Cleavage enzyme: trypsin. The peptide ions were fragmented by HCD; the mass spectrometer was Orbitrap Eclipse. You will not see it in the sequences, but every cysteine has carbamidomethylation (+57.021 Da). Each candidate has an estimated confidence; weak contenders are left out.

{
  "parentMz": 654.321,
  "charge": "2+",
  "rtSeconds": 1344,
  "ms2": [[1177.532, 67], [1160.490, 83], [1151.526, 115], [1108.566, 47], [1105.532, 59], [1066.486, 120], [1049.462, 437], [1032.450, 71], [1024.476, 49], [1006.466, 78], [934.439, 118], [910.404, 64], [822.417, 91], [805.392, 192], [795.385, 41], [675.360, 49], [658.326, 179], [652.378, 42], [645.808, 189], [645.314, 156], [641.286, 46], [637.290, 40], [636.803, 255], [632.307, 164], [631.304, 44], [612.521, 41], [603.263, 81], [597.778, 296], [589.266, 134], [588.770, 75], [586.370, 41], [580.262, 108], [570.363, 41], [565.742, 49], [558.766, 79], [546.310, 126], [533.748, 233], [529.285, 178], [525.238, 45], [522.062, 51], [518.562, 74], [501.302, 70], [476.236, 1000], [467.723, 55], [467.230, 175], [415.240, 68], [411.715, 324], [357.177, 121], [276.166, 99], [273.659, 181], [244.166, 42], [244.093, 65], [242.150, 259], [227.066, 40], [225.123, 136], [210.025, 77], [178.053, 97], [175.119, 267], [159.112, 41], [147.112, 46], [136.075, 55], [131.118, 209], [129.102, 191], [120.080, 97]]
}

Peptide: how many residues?
10 residues long.

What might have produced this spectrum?
1. LQDEFENRTR, 99%

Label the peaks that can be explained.
y7^2: 476.236
y8-NH3: 1049.462
y6^2: 411.715
y9^2: 597.778
y1: 175.119
b2: 242.150
y8^2: 533.748
y6-NH3: 805.392
precursor-NH3^2: 645.808
y5-NH3: 658.326
y4-NH3: 529.285
y7-H2O^2: 467.230
precursor-H2O^2: 645.314
b2-NH3: 225.123
y9-NH3^2: 589.266
y4: 546.310
b3: 357.177
y8: 1066.486
y7-NH3: 934.439
y2: 276.166
imm. F: 120.080
y6: 822.417
y9-H2O^2: 588.770
y3-NH3: 415.240
y9-NH3: 1177.532
internal QD: 244.093
y7-NH3^2: 467.723
y8-NH3^2: 525.238

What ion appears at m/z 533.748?
m/z 533.748 is assigned as y8^2, that is, the last 8 residues (DEFENRTR), charge 2+.

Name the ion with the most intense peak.
The ion observed at m/z 476.236 is y7^2. It represents the last 7 residues (EFENRTR), charge 2+.

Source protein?
Eukaryotic translation initiation factor 4 gamma 2 (Eif4g2, Q62448), residues 171 to 180.